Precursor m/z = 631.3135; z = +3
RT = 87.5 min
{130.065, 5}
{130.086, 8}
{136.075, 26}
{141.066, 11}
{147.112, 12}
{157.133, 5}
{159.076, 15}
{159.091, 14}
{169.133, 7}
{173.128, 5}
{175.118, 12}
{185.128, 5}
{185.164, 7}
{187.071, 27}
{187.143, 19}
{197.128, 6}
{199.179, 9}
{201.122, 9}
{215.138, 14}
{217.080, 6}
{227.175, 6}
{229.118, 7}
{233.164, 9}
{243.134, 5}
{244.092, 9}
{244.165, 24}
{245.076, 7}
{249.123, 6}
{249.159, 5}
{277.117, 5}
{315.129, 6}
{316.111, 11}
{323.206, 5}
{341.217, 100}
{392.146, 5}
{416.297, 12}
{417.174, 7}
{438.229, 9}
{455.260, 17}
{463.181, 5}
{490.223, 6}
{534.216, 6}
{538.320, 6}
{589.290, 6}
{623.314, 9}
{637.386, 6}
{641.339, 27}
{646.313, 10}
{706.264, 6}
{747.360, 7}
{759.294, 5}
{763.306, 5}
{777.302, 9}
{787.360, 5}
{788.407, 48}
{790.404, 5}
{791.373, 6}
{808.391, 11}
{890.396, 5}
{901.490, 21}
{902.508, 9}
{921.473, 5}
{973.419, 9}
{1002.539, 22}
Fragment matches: 147.112 y1, 244.165 y2, 341.217 y3, 455.260 y4, 641.339 y5, 788.407 y6, 901.490 y7, 1002.539 y8, 187.071 b2, 316.111 b3, 463.181 b4, 534.216 b5, 706.264 b7, 777.302 b8, 130.086 y1-NH3, 323.206 y3-H2O, 438.229 y4-NH3, 759.294 b8-H2O, 973.419 b10-H2O, 159.076 a2, 157.133 int AL-CO, 185.128 int AL, 187.143 int LT-CO, 197.128 int LT-H2O, 215.138 int LT, 217.080 int DE-CO, 244.092 int AGD, 245.076 int DE, 249.123 int EF-CO, 277.117 int EF, 315.129 int AGDA, 392.146 int DEF, 159.091 W immonium
First choice: ADEFAGDALTLFWNPPK (very high)
Monoisotopic mass: 1890.9152 Da; Backbone bonds with an ion: 14 of 16; Measured neutral mass: 1890.919 Da; Order taken from the database: A1-D2, G6-D7

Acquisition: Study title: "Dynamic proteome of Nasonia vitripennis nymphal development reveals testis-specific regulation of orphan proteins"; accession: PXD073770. The biological source of the sample is Nasonia vitripennis. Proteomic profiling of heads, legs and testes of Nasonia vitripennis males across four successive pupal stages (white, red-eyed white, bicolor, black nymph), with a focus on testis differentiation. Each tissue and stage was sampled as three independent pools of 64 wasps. The proteins had been digested by trypsin. These spectra were measured on Q Exactive HF.